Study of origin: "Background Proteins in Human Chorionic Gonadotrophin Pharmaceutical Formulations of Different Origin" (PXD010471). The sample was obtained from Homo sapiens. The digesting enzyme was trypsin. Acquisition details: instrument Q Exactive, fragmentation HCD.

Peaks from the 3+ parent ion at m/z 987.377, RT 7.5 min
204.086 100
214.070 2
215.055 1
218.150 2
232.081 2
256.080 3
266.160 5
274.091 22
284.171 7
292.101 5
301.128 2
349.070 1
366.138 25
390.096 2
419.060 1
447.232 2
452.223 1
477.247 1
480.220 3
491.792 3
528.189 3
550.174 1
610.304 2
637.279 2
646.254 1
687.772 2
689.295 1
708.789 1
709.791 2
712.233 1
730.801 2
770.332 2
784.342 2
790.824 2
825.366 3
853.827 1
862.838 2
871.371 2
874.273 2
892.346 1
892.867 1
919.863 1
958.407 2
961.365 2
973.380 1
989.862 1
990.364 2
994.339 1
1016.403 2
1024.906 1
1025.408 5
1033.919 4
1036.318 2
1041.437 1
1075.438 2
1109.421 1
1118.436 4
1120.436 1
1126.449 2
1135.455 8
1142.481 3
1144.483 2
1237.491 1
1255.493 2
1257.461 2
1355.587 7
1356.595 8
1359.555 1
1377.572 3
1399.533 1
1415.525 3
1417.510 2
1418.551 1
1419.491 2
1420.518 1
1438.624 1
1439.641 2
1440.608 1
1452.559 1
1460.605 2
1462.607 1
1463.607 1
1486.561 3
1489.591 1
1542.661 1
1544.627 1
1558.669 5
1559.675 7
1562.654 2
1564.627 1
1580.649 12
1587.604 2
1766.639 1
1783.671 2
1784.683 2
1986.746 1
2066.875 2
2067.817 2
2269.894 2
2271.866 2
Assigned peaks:
204.086 HexNAc oxonium
266.160 y2-H2O
284.171 y2
301.128 YH internal
366.138 HexHexNAc oxonium
447.232 y3
452.223 a4
480.220 b4
528.189 Hex2HexNAc oxonium
610.304 y4
770.332 y5
853.827 y13-H2O 2+
862.838 y13 2+
871.371 y6
892.346 b14 2+
919.863 y14 2+
958.407 y7
1033.919 Y0 2+
1109.421 b9
1118.436 y8
1135.455 Y1 2+
1237.491 y9-H2O
1255.493 y9
1415.525 y10
1486.561 y11
1587.604 y12
1766.639 b14-NH3
1783.671 b14
1784.683 b14 isotope
2269.894 Y1
Peptide: VENHTAC(+57.02)HC(+57.02)STC(+57.02)YYHK, glycosylated (about 892 Da of glycan, composition uncertain), taking the precursor as the M+1 isotope peak (confidence 90%)
Observed mass: 2959.109 Da